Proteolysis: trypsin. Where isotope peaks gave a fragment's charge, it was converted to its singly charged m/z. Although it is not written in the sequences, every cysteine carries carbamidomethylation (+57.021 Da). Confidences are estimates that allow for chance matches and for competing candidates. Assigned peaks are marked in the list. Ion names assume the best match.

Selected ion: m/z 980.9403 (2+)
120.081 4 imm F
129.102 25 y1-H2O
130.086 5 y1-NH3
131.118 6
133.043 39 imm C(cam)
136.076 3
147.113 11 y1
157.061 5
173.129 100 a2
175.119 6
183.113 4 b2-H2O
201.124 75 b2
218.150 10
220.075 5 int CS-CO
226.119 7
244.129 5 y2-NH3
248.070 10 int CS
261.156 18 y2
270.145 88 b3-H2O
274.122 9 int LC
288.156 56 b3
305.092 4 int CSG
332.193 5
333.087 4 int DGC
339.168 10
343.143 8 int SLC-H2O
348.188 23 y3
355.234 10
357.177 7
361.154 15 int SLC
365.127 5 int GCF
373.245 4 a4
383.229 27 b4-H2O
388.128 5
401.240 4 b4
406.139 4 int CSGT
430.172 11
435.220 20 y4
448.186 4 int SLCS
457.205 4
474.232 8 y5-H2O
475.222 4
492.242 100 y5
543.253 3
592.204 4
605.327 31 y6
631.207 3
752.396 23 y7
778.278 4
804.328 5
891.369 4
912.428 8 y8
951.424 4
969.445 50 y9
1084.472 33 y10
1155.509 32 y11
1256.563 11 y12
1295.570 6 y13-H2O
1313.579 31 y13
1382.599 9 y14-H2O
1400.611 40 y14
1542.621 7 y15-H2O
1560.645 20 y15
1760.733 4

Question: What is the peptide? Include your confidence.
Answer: SISLCSGTADGCFIGSSNK
How sure: 0.99

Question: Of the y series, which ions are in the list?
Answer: y1, y2, y3, y4, y5, y6, y7, y8, y9, y10, y11, y12, y13, y14 and y15.

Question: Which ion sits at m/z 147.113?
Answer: The annotation at m/z 147.113 is y1, which stands for the last residue (K), charge 1+.